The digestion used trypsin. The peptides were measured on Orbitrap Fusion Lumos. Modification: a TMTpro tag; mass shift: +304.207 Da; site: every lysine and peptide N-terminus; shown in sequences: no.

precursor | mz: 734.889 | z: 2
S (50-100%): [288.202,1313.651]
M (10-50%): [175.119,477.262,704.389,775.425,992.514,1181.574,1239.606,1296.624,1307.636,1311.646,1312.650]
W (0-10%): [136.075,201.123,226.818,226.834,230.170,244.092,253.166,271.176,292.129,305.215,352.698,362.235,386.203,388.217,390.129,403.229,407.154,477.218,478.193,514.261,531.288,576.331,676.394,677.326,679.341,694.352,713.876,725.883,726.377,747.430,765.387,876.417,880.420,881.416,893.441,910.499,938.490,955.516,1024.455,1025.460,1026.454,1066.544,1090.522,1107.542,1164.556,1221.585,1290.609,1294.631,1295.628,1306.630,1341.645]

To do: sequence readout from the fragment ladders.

The 2+ precursor ion, m/z 734.889, has neutral mass 1467.763 Da.

With water plus a proton (19.018) as the starting point, the y ladder from the C-terminus reads:
y1 175.119: +156.101 = R
y2 288.202: +113.083 = L/I
y3 403.229: +115.027 = D
y4 531.288: +128.059 = Q
y5 694.352: +163.064 = Y
y6 765.387: +71.035 = A
y7 893.441: +128.054 = Q
y8 992.514: +99.073 = V
y9 1107.542: +115.028 = D
MH+ - last y ion: 361.23 = G with the terminal +304.21

b series, N-terminal residue first, counted from a proton (1.007):
b1 362.235: +361.228 = G with the terminal +304.21
b2 477.262: +115.027 = D
b3 576.331: +99.069 = V
b4 704.389: +128.058 = Q
b5 775.425: +71.036 = A
b6 938.490: +163.065 = Y
b7 1066.544: +128.054 = Q
b8 1181.574: +115.030 = D
Step from the last b ion to MH+ less water: 269.19 = possibly L/I + R (order not shown)

Match = GDVQAYQDIR, mass (calc.) = 1467.764 Da. The ladders do not distinguish L from I.

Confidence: near certain
Fragment assignments: y2 (288.20), y8 (992.51), b8 (1181.57), b2 (477.26), b5 (775.43), b4 (704.39), y1 (175.12), b3 (576.33), b6 (938.49), b8-17 (1164.56), y2-17 (271.18), y7 (893.44), y6 (765.39), imm Y (136.08), y3 (403.23), b7 (1066.54), y3-17 (386.20), y5 (694.35), b1 (362.24), precursor-17^2 (726.38), internal-YQD (407.15), y9 (1107.54), tag ion (305.22), a5 (747.43), precursor-18^2 (725.88), a4 (676.39), a6 (910.50), y4-17 (514.26), internal-AYQD (478.19), y4 (531.29), internal-YQ (292.13), internal-QD (244.09), y9-17 (1090.52), y5-17 (677.33), y7-17 (876.42)